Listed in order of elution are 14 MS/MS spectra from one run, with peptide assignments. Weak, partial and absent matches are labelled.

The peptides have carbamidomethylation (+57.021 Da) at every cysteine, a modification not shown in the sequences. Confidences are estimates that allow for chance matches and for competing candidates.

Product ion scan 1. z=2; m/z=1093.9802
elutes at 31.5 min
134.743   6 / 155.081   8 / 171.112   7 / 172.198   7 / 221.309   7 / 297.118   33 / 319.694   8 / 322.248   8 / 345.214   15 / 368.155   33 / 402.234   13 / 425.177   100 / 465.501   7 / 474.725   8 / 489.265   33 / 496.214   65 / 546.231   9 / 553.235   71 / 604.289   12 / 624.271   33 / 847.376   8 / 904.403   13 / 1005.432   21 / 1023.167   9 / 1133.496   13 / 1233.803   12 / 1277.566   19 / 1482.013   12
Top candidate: (-17.03)-QQGAGAGAAGSAGSGATGGADDSGPTK
ID confidence: 0.99
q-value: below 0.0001
From protein: Chaperone protein DnaK (dnaK, A0AA87TFF2)
Order taken from the database: Q1-G3, A9-A12, G13-S14, G15-T17, G19-D21, P25-K27
Labelled peaks:
345.214: y3
402.234: y4
489.265: y5
604.289: y6
847.376: y9
904.403: y10
1133.496: y13
1277.566: y15
297.118: b3
368.155: b4
425.177: b5
496.214: b6
553.235: b7
624.271: b8
155.081: int. GP

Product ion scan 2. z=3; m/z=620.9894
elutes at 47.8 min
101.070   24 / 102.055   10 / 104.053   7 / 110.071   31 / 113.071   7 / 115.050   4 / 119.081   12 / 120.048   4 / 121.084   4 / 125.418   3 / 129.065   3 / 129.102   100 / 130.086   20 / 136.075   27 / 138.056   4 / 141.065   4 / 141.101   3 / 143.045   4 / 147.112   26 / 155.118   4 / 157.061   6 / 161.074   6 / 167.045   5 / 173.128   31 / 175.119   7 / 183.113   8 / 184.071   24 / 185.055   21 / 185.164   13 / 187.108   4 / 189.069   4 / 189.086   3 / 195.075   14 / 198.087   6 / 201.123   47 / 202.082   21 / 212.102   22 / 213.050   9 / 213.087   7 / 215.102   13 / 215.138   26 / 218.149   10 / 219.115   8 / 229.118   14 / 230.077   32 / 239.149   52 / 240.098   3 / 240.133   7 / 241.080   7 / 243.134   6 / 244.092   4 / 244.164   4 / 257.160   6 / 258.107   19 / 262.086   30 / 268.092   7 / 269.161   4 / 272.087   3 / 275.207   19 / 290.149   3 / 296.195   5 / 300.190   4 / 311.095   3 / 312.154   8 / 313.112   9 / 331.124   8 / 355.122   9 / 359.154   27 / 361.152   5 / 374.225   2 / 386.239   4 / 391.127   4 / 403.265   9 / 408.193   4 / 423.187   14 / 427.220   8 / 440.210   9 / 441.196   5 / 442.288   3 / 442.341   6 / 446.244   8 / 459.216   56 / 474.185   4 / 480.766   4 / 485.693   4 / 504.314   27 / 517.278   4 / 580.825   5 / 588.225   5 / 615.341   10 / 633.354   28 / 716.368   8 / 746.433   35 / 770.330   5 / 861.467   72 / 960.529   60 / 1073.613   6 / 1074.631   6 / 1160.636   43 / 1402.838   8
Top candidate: NDTQEISIVDIETQKK
ID confidence: 0.99
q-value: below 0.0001
From protein: EF-hand domain-containing protein (HMPREF9195_01865, A0AA87NL08)
Order taken from the database: N1-D2, Q4-E5
Labelled peaks:
147.112: y1
275.207: y2
403.265: y3
504.314: y4
633.354: y5
746.433: y6
861.467: y7
960.529: y8
480.766: y8^2
1073.613: y9
1160.636: y10
580.825: y10^2
230.077: b2
331.124: b3
588.225: b5
129.102: y1-18
130.086: y1-17
386.239: y3-17
615.341: y5-18
213.050: b2-17
313.112: b3-18
770.330: b7-18
202.082: a2
300.190: int. SIV
359.154: int. TQE
474.185: int. DTQE
101.070: imm Q
102.055: imm E

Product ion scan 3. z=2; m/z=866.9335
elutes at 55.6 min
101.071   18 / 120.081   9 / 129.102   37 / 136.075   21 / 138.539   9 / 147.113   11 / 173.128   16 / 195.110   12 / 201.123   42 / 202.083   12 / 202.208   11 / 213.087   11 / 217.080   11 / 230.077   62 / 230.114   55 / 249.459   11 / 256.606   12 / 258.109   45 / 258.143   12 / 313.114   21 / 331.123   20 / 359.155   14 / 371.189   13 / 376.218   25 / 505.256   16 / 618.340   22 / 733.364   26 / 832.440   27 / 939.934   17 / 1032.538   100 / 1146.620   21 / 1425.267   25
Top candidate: NDTQEISIVDIETQK
ID confidence: 0.99
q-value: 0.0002
From protein: EF-hand domain-containing protein (HMPREF9195_01865, A0AA87NL08)
Order taken from the database: N1-D2, Q4-I6, S7-I8, T13-Q14
Labelled peaks:
147.113: y1
376.218: y3
505.256: y4
618.340: y5
733.364: y6
832.440: y7
1032.538: y9
230.077: b2
331.123: b3
129.102: y1-18
258.143: y2-17
313.114: b3-18
202.083: a2
173.128: int. IS-28
201.123: int. IS
217.080: int. DT
230.114: int. TQ
258.109: int. QE
359.155: int. TQE
371.189: int. QEI
101.071: imm Q

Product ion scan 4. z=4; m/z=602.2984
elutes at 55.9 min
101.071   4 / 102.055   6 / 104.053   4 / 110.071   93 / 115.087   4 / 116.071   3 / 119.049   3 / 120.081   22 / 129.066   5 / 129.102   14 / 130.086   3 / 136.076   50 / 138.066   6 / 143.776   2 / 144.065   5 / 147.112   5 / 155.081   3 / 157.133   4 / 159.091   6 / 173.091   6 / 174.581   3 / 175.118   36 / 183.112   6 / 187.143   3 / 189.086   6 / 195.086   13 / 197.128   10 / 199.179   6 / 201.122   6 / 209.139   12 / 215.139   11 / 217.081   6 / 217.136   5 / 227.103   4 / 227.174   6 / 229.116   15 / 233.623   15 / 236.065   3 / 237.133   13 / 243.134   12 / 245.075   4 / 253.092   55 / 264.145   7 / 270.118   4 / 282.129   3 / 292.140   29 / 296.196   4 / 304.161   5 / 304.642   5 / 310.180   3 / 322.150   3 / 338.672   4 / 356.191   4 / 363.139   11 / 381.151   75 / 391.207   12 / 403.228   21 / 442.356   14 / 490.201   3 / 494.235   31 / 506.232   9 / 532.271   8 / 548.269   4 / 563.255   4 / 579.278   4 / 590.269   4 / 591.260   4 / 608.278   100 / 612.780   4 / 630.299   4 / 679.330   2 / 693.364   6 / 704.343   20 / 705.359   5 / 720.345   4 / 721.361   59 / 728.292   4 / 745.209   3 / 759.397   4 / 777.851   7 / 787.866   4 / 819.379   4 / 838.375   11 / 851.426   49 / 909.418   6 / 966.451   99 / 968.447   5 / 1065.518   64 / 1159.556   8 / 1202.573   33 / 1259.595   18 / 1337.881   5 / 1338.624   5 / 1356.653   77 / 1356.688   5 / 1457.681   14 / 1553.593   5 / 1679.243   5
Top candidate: DHQINIIDTPGHVDFTAEVER
ID confidence: 0.99
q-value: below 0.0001
Order taken from the database: D1-H2, I7-T9, F15-A17
Labelled peaks:
175.118: y1
304.161: y2
403.228: y3
532.271: y4
851.426: y7
966.451: y8
1065.518: y9
1202.573: y10
1259.595: y11
630.299: y11^2
1356.653: y12
253.092: b2
381.151: b3
494.235: b4
608.278: b5
304.642: b5^2
721.361: b6
720.345: y13-18^2
363.139: b3-18
590.269: b5-18
693.364: a6
155.081: int. PG
173.091: int. TA
189.086: int. DT-28
195.086: int. GH
199.179: int. II-28
201.122: int. ID-28
209.139: int. HV-28
217.081: int. DT
227.174: int. II
229.116: int. ID
237.133: int. HV
292.140: int. PGH
356.191: int. QIN
391.207: int. PGHV
506.232: int. PGHVD
101.071: imm Q
102.055: imm E
110.071: imm H
120.081: imm F

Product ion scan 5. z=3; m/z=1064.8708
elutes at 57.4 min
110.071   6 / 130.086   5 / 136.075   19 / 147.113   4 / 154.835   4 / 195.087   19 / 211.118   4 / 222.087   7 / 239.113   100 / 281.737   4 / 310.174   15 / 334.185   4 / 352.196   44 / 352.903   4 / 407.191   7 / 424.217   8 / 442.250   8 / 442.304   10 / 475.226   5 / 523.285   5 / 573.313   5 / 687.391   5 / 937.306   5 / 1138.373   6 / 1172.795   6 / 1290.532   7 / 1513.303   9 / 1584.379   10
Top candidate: THIGPTDDNSNLIYLRPETAQGIYVNYK
ID confidence: 0.60
Other contenders: something else (prob. 0.40)
Labelled peaks:
147.113: y1
310.174: y2
424.217: y3
523.285: y4
239.113: b2
352.196: b3
130.086: y1-17
407.191: y3-17
334.185: b3-18
211.118: a2
110.071: imm H
136.075: imm Y

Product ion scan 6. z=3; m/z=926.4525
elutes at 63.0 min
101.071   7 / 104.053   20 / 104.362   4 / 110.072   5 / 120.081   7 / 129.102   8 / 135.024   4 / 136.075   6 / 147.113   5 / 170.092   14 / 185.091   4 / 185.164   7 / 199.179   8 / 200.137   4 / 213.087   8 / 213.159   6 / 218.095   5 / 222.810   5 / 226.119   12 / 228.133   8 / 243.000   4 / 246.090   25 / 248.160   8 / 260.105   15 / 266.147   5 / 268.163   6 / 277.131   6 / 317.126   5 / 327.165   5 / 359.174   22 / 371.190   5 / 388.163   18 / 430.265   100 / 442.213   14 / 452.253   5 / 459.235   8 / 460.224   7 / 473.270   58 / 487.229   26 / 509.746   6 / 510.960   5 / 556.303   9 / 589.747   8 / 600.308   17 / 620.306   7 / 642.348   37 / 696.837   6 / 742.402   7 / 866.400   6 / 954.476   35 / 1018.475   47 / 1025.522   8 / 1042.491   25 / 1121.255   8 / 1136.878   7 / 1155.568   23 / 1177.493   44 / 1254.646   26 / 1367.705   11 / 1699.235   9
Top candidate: NMITGAAQM(+15.99)DGAILVVSAPDSVM(+15.99)PQTK
ID confidence: 0.90
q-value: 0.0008
From protein: Elongation factor Tu (tuf, A0AA87NW34)
Order taken from the database: N1-M2, G5-A12, I13-A18, P19-V22, P24-Q25
Labelled peaks:
147.113: y1
248.160: y2
473.270: y4
620.306: y5
1018.475: y9
509.746: y9^2
246.090: b2
359.174: b3
460.224: b4
1177.493: b12
129.102: y1-18
228.133: y4-18^2
556.303: y5-64
742.402: y7-64
1025.522: y10-64
442.213: b4-18
218.095: a2
327.165: int. PQT
101.071: imm Q
104.053: imm M

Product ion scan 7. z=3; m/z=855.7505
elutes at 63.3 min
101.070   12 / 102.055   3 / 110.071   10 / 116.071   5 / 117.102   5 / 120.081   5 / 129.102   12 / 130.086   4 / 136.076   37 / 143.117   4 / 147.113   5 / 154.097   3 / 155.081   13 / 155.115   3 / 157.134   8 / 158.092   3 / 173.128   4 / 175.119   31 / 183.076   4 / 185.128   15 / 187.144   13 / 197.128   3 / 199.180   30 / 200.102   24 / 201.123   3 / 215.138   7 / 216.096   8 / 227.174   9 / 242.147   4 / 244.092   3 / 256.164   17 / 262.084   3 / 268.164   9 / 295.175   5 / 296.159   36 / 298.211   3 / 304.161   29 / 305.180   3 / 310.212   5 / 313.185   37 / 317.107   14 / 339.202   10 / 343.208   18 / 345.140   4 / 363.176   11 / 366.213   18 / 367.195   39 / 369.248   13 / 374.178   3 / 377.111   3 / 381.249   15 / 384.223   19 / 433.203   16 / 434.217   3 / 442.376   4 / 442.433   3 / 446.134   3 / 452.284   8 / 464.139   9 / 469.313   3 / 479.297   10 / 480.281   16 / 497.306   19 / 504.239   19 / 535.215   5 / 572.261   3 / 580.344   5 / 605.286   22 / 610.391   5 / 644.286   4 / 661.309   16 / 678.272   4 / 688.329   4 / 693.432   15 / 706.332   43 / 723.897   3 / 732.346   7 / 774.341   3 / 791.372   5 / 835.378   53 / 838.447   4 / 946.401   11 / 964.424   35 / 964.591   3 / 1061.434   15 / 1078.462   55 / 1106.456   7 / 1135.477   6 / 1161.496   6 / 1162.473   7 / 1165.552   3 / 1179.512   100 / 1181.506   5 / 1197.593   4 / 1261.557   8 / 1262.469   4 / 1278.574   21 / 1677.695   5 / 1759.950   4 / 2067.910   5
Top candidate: QALALLTISDNM(+15.99)VTNEETTAEER
ID confidence: 0.99
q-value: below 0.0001
From protein: Uridine phosphorylase (HMPREF9195_00019, A0AA87NT45)
Order taken from the database: Q1-A2, T7-M12
Labelled peaks:
175.119: y1
304.161: y2
433.203: y3
504.239: y4
605.286: y5
706.332: y6
835.378: y7
964.424: y8
1078.462: y9
1179.512: y10
1278.574: y11
200.102: b2
313.185: b3
384.223: b4
497.306: b5
610.391: b6
158.092: y1-17
688.329: y6-18
946.401: y8-18
1061.434: y9-17
1161.496: y10-18
1162.473: y10-17
1261.557: y11-17
183.076: b2-17
295.175: b3-18
296.159: b3-17
366.213: b4-18
367.195: b4-17
479.297: b5-18
480.281: b5-17
693.432: b7-18
101.070: a1
469.313: a5
157.134: int. AL-28
173.128: int. IS-28
185.128: int. AL
187.144: int. LT-28
197.128: int. LT-18
199.180: int. LL-28
201.123: int. IS
215.138: int. LT
216.096: int. TN
227.174: int. LL
244.092: int. NE
256.164: int. ALA
262.084: int. NM(+15.99)
298.211: int. LAL
317.107: int. SDN
345.140: int. TNE
369.248: int. ALAL
377.111: int. DNM(+15.99)
464.139: int. SDNM(+15.99)
102.055: imm E

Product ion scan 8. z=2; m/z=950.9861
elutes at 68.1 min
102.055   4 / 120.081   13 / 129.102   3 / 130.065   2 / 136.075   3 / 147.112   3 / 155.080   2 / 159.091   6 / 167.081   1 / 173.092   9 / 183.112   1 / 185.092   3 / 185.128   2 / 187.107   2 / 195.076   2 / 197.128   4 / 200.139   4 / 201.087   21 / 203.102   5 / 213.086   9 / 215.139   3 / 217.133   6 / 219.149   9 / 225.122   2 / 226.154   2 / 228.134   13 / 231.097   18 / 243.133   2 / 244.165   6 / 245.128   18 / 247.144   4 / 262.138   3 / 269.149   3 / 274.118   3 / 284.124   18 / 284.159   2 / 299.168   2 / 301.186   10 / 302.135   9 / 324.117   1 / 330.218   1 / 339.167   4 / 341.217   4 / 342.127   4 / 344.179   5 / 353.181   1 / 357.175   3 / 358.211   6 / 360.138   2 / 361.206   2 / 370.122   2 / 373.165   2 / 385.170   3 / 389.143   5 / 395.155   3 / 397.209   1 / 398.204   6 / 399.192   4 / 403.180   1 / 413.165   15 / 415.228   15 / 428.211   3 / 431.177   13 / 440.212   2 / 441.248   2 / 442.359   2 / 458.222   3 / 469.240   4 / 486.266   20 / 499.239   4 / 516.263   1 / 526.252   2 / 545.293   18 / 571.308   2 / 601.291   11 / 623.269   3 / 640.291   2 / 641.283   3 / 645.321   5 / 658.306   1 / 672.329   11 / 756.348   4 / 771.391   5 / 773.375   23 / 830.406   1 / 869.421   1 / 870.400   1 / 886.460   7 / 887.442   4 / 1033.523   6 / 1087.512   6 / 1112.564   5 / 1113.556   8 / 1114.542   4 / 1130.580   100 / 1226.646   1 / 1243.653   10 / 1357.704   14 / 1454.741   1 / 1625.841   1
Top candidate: AETEINLPFITADANGPK
ID confidence: 0.99
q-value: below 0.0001
From protein: Chaperone protein DnaK (dnaK, A0AA87TFF2)
Order taken from the database: A1-E2
Labelled peaks:
147.112: y1
244.165: y2
301.186: y3
415.228: y4
486.266: y5
601.291: y6
672.329: y7
773.375: y8
886.460: y9
1033.523: y10
1130.580: y11
1243.653: y12
1357.704: y13
201.087: b2
302.135: b3
431.177: b4
658.306: b6
771.391: b7
129.102: y1-18
226.154: y2-18
284.159: y3-17
398.204: y4-17
469.240: y5-17
756.348: y8-17
1112.564: y11-18
1113.556: y11-17
1226.646: y12-17
284.124: b3-18
413.165: b4-18
526.252: b5-18
640.291: b6-18
173.092: a2
403.180: a4
155.080: int. GP
197.128: int. IT-18
200.139: int. IN-28
203.102: int. ET-28
213.086: int. ET-18
215.139: int. IT
217.133: int. PF-28
225.122: int. EI-18
228.134: int. IN
231.097: int. ET
243.133: int. EI
245.128: int. PF
339.167: int. EIN-18
341.217: int. INL
342.127: int. ETE-18
344.179: int. TEI
357.175: int. EIN
358.211: int. LPF
360.138: int. ETE
458.222: int. TEIN
645.321: int. PFITAD
102.055: imm E
120.081: imm F

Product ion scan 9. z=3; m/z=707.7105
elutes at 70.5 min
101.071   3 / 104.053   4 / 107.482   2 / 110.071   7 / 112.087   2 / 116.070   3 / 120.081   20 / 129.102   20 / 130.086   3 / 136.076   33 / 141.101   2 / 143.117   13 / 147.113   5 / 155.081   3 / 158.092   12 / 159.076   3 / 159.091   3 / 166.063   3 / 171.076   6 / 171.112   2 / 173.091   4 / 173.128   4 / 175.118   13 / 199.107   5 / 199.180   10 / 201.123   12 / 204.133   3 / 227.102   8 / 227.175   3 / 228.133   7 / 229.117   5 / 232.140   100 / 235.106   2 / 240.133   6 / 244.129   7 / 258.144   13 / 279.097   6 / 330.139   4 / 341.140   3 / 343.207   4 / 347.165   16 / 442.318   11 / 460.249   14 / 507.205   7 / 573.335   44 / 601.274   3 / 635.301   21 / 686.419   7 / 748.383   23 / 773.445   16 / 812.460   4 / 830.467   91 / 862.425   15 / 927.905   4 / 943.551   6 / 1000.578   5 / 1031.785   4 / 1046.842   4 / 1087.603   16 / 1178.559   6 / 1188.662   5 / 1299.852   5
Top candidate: KDDYLINATSGIGSILIDGR
ID confidence: 0.99
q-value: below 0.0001
From protein: DUF4097 domain-containing protein (HMPREF9195_00903, A0AA87NQZ9)
Order taken from the database: K1-D2, D3-L5
Labelled peaks:
175.118: y1
232.140: y2
347.165: y3
460.249: y4
573.335: y5
686.419: y6
773.445: y7
830.467: y8
943.551: y9
1000.578: y10
1087.603: y11
1188.662: y12
244.129: b2
635.301: b5
748.383: b6
862.425: b7
1178.559: b11
158.092: y1-17
330.139: y3-17
812.460: y8-18
227.102: b2-17
341.140: b3-18
171.076: b3-18^2
143.117: int. GI-28
155.081: int. AT-18
171.112: int. GI
173.091: int. AT
173.128: int. SI-28
199.180: int. LI-28
201.123: int. SI
227.175: int. LI
228.133: int. IN
229.117: int. ID
240.133: int. SGI-18
258.144: int. SGI
279.097: int. DY
507.205: int. DDYL
112.087: imm R-17
136.076: imm Y

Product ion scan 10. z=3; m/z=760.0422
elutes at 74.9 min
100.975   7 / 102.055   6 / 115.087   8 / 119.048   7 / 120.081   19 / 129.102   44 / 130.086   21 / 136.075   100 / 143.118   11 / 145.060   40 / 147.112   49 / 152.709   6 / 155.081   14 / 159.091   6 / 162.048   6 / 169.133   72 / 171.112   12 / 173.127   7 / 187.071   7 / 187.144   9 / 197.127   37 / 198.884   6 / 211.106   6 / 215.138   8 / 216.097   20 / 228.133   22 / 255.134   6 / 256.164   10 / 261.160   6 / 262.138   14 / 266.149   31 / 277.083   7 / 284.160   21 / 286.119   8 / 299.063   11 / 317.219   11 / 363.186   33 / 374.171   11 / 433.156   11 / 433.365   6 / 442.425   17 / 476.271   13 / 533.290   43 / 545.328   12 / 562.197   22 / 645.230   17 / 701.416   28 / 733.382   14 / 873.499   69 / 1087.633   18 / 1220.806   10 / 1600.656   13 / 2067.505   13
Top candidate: SGAPVSMPGM(+15.99)METILNLGLTDK
ID confidence: 0.35
Other contenders: SGAPVSMPGMM(+15.99)ETILNLGLTDK (prob. 0.30); SGAPVSM(+15.99)PGMMETILNLGLTDK (prob. 0.25)
These differ only in where the modification sits.
From protein: Pyruvate, phosphate dikinase (HMPREF9195_01459, A0AA87NQM2)
Labelled peaks under the best match:
147.112: y1
262.138: y2
363.186: y3
476.271: y4
533.290: y5
873.499: y8
1087.633: y10
145.060: b2
216.097: b3
129.102: y1-18
130.086: y1-17
266.149: int. PVS-18
284.160: int. PVS
286.119: int. MPG
433.156: int. MPGM(+15.99)
562.197: int. PGM(+15.99)ME
102.055: imm E

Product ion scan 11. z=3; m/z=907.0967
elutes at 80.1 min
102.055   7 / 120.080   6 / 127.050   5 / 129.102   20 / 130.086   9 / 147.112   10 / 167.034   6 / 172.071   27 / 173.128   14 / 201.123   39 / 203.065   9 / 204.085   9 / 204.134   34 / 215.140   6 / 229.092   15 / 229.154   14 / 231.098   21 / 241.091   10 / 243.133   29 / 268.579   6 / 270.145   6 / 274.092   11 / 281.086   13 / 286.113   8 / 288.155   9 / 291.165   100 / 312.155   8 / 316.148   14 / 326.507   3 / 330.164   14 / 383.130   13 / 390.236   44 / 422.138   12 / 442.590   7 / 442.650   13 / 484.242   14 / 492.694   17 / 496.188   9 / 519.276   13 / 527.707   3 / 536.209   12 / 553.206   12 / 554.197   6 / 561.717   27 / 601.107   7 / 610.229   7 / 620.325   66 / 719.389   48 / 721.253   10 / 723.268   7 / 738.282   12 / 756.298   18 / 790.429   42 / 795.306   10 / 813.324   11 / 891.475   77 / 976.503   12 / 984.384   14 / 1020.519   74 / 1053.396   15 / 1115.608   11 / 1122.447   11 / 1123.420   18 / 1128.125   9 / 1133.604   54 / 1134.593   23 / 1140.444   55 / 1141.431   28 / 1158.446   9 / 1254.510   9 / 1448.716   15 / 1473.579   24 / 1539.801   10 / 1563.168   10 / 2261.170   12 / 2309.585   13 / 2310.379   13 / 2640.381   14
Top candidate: NGGGGGGGGGGAGGNSSISDILETAVTEVSGK
ID confidence: 0.99
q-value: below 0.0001
From protein: Lipoprotein (HMPREF9195_01444, A0AA87NQL0)
Order taken from the database: N1-G2, G5-A12, G14-N15, I18-D20
Labelled peaks:
147.112: y1
204.134: y2
291.165: y3
390.236: y4
519.276: y5
620.325: y6
719.389: y7
790.429: y8
891.475: y9
1020.519: y10
1133.604: y11
172.071: b2
229.092: b3
286.113: b4
756.298: b12
813.324: b13
984.384: b15
1158.446: b17
1473.579: b20
129.102: y1-18
130.086: y1-17
383.130: b6-17
496.188: b8-18
553.206: b9-18
554.197: b9-17
610.229: b10-18
738.282: b12-18
795.306: b13-18
1053.396: b16-18
1140.444: b17-18
1141.431: b17-17
1254.510: b18-17
173.128: int. SI-28
201.123: int. SI
203.065: int. SD
215.140: int. LE-28
231.098: int. ET
243.133: int. LE
270.145: int. SSI-18
288.155: int. SSI
312.155: int. VTE-18
316.148: int. ISD
330.164: int. VTE
102.055: imm E

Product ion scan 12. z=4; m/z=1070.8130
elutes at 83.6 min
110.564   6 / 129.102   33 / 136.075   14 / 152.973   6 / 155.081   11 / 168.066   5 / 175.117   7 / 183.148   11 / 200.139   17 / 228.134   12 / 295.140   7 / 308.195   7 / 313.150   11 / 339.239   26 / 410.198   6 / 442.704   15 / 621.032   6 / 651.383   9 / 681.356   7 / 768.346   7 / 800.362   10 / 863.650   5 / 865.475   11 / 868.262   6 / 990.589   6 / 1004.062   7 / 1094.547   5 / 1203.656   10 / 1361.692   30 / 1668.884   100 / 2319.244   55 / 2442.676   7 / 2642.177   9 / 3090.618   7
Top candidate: NLDTGAEVIENYDTLILSPGASPIKPPIPGINDEAIYTLR
ID confidence: 0.60
Other contenders: something else (prob. 0.40)
Labelled peaks:
175.117: y1
865.475: y7
1094.547: y9
1361.692: y12
681.356: y12^2
1668.884: y15
1004.062: y18^2
2319.244: y22
1203.656: y23^2
228.134: b2
200.139: a2
155.081: int. PG
308.195: int. PPI
313.150: int. SPGA
339.239: int. PIK
136.075: imm Y

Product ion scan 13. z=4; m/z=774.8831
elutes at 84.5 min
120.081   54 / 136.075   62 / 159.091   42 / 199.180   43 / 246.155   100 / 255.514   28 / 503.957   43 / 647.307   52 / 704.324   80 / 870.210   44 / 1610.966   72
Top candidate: IINLDALTYAGNAASLSDIEAEFGGSAADAR
ID confidence: 0.60
Other contenders: something else (prob. 0.40)
Labelled peaks:
246.155: y2
647.307: y7
704.324: y8
199.180: a2
120.081: imm F
136.075: imm Y

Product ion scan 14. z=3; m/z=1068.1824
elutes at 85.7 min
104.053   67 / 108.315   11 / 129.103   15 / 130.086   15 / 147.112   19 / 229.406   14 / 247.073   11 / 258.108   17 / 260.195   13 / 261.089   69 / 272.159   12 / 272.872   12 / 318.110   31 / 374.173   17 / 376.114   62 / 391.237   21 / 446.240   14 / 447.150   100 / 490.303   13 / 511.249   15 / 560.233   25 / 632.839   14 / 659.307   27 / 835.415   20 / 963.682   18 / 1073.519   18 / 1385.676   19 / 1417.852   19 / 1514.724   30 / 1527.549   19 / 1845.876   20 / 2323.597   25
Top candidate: ADMEIVVAGTAEGITMVEGGAHEVSEEVMLK
ID confidence: 0.90
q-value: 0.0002
From protein: Polyribonucleotide nucleotidyltransferase (pnp, A0AA87NT67)
Order taken from the database: A1-M3, V7-I14, T15-V17, G19-V24, S25-E27
Labelled peaks:
147.112: y1
260.195: y2
391.237: y3
490.303: y4
835.415: y7
1385.676: y13
1514.724: y14
1845.876: y17
318.110: b3
447.150: b4
560.233: b5
659.307: b6
129.103: y1-18
130.086: y1-17
247.073: int. DM
258.108: int. AEG
261.089: int. ME
272.159: int. GIT
374.173: int. MEI
376.114: int. DME
104.053: imm M

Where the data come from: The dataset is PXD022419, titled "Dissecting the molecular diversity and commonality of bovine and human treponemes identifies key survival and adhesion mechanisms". Conditions of this sample: material: cell pellet. The proteins were cleaved with trypsin. Acquired on Q Exactive.